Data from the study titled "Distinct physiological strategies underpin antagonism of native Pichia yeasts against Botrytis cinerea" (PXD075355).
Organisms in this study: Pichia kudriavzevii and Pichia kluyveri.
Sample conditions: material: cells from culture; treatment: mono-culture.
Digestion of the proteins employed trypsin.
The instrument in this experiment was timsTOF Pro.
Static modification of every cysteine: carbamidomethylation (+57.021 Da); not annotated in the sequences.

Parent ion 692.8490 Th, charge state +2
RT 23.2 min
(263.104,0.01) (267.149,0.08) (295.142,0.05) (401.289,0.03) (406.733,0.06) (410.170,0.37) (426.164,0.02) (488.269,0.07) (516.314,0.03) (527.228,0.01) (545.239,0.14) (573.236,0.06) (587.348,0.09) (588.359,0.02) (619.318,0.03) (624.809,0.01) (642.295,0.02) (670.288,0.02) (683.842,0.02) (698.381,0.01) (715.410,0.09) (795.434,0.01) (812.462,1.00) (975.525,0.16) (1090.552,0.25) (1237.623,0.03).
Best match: FFDYPQADLIR
Estimated confidence: 0.99
Lower-ranked matches: none
Modified residues: none | Formula: C66H93N15O18 | Mass error: +0.8 ppm | Intensity explained: 98% | Bonds covered: 8 of 10 | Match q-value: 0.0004 | Protein: PA14 domain-containing protein (DAPK24_042050, A0AAV5R953) | Residues the ladder does not order: L9-R11
Labelled peaks: {"263.104": "int(FD)", "267.149": "a2", "295.142": "b2", "401.289": "y3", "406.733": "y7 2+", "410.170": "b3", "426.164": "int(FDY)", "488.269": "y8 2+", "516.314": "y4", "545.239": "a4", "573.236": "b4", "587.348": "y5", "619.318": "y10 2+", "642.295": "a5", "670.288": "b5", "683.842": "p-H2O 2+", "698.381": "y6-NH3", "715.410": "y6", "795.434": "y7-NH3", "812.462": "y7", "975.525": "y8", "1090.552": "y9", "1237.623": "y10"}